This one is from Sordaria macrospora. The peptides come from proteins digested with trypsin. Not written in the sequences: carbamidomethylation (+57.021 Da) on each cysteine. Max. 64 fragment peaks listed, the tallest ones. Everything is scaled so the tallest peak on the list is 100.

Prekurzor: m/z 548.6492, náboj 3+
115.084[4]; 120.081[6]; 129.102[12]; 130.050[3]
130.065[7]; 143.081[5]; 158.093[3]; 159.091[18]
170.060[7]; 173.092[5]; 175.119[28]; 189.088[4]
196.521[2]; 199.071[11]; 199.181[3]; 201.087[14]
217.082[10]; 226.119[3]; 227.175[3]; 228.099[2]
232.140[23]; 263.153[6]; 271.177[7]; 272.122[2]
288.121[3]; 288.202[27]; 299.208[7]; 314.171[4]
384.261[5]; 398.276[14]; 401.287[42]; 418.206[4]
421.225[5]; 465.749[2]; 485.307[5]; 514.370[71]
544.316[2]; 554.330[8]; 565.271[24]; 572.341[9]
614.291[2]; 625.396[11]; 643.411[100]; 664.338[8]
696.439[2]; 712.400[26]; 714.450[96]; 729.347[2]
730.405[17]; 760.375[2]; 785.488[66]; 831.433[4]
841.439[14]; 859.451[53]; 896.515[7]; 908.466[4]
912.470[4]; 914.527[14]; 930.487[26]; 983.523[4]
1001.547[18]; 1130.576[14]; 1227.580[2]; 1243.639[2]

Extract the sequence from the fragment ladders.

Taking the precursor at m/z 548.6492 with its charge of 3+, we get a neutral mass of 1642.926 Da.

y series (read from the C-terminus; start 19.018, water plus a proton):
y1 175.119: +156.101 = R
y2 288.202: +113.083 = L/I
y3 401.287: +113.085 = L/I
y4 514.370: +113.083 = L/I
y5 643.411: +129.041 = E
y6 714.450: +71.039 = A
y7 785.488: +71.038 = A
y8 914.527: +129.039 = E
MH+ minus the last y ion: 729.41 = unidentified residues

The b ladder begins at 1.007 (a proton) and is read from the N-terminus:
b 299.208: +298.201 = unidentified residues
b 398.276: +99.068 = V
b 485.307: +87.031 = S
b 572.341: +87.034 = S
b 730.405: +158.064 = a gap that could be A + S, or G + T
b 859.451: +129.046 = E
b 930.487: +71.036 = A
b 1130.576: +200.089 = a gap that could be A + E

Result: {298.201}VSS{158.064}EAAELLLR, incomplete where a mass is shown. L is written for L/I.

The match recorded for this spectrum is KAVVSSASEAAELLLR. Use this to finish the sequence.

Gap 298.201 -> KAV (298.200)
Gap 158.064 -> AS (158.069)
The peptide's calculated mass is 1642.925 Da.

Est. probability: 99%
Identified fragments: AA internal 143.081, y1-NH3 158.093, EA-CO internal 173.092, y1 175.119, SE-CO internal 189.088, SE-H2O internal 199.071, LL-CO internal 199.181, EA internal 201.087, SE internal 217.082, LL internal 227.175, y2-NH3 271.177, EAA internal 272.122, ASE internal 288.121, y2 288.202, b3 299.208, AEL internal 314.171, y3-NH3 384.261, b4 398.276, y3 401.287, b9-H2O^2+ 421.225, b10^2+ 465.749, b5 485.307, y4 514.370, b6-H2O 554.330, b6 572.341, y5 643.411, y6-H2O 696.439, b8-H2O 712.400, y6 714.450, b8 730.405, y7 785.488, b9-H2O 841.439, b9 859.451, y8-H2O 896.515, b10-H2O 912.470, y8 914.527, b10 930.487, b11-H2O 983.523, b12 1130.576